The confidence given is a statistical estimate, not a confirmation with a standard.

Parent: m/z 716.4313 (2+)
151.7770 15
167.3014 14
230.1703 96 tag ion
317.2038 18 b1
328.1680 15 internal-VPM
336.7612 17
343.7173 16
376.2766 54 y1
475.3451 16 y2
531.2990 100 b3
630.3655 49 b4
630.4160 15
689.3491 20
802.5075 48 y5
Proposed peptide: [+229.1629]-SVDVPMVVK[+229.1629] - confident
PTMs: a TMT 6/10/11-plex tag on the N-terminus and a TMT 6/10/11-plex tag on K9 | Elemental formula: C59[13C]8H116N12[15N]2O17S | Calculated monoisotopic mass: 1430.8573 Da | Error: -6.4 ppm | Intensity explained: 80% | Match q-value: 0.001

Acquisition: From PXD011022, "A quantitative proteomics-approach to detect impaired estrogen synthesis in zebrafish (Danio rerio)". This one is from Danio rerio. Tissue homogenized in urea/thiourea/CHAPS/TEAB; TCEP reduction, iodoacetamide alkylation, overnight trypsin digestion; TMT-6plex labelling and pooling; nanoLC gradient 5–95% acetonitrile, data-dependent acquisition on Q Exactive. The sample: material: liver; time: 21 days exposure. The protease used was trypsin. Run on Q Exactive.